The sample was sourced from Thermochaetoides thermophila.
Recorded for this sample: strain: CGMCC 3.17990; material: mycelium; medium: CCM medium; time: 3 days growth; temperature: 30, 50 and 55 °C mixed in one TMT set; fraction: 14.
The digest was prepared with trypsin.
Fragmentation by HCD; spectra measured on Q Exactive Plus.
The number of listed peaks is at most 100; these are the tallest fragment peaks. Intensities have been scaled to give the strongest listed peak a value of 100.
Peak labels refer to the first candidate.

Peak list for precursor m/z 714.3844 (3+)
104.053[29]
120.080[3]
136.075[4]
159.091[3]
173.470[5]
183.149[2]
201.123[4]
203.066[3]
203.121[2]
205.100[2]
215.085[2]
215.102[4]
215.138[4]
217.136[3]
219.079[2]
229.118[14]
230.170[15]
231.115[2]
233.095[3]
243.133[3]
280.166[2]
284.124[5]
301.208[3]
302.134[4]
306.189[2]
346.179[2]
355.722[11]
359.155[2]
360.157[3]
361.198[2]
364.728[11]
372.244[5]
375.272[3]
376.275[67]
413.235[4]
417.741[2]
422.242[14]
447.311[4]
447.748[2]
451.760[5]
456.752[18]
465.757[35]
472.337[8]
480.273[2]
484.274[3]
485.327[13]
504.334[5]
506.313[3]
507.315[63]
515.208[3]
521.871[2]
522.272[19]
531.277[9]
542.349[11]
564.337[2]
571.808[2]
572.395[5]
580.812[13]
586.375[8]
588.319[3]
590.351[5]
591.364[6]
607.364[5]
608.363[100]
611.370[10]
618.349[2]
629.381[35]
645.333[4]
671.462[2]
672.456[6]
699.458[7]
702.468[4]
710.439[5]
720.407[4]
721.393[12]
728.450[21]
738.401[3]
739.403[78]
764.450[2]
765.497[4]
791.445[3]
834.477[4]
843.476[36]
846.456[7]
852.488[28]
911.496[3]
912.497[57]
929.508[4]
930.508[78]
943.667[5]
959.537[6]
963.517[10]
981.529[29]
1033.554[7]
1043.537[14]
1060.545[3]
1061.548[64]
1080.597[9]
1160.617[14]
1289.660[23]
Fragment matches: 376.28 = y1 +K[TMT6plex], 507.32 = y2 +M, 608.36 = y3 +T, 739.40 = y4 +M, 852.49 = y5 +L, 981.53 = y6 +E, 1080.60 = y7 +V, 301.21 = b1 +[TMT6plex]-A, 372.24 = b2 +A, 485.33 = b3 +L, 542.35 = b4 +G, 629.38 = b5 +S, 728.45 = b6 +V, 843.48 = b7 +D, 930.51 = b8 +S, 1061.55 = b9 +M, 1160.62 = b10 +V, 1289.66 = b11 +E, 590.35 = y3-H2O, 721.39 = y4-H2O, 361.20 = y4-H2O++, 834.48 = y5-H2O, 417.74 = y5-H2O++, 963.52 = y6-H2O, 611.37 = b5-H2O, 710.44 = b6-H2O, 912.50 = b8-H2O, 1043.54 = b9-H2O, 1033.55 = a9, 201.12 = internal-VE-CO, 203.07 = internal-DS, 203.12 = internal-MV-CO, 205.10 = internal-MT-CO, 215.09 = internal-MT-H2O, 215.10 = internal-VD, 215.14 = internal-EL-CO, 219.08 = internal-SM, 229.12 = internal-VE, 231.12 = internal-MV, 233.10 = internal-MT, 243.13 = internal-EL, 284.12 = internal-SVD-H2O, 302.13 = internal-SVD, 346.18 = internal-LMT, 359.16 = internal-GSVD, 360.16 = internal-MVE, 104.05 = Imm-M, 230.17 = whole tag
Proposed peptide: [TMT6plex]-AALGSVDSMVELMTMK[TMT6plex], secure, 99%
Chemical formula: C86[13C]8H163N19[15N]2O28S3
Precursor error: -1.6 ppm
Explained intensity: 75%
Backbone bonds with an ion: 15 of 15
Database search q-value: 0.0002
Order taken from the database: none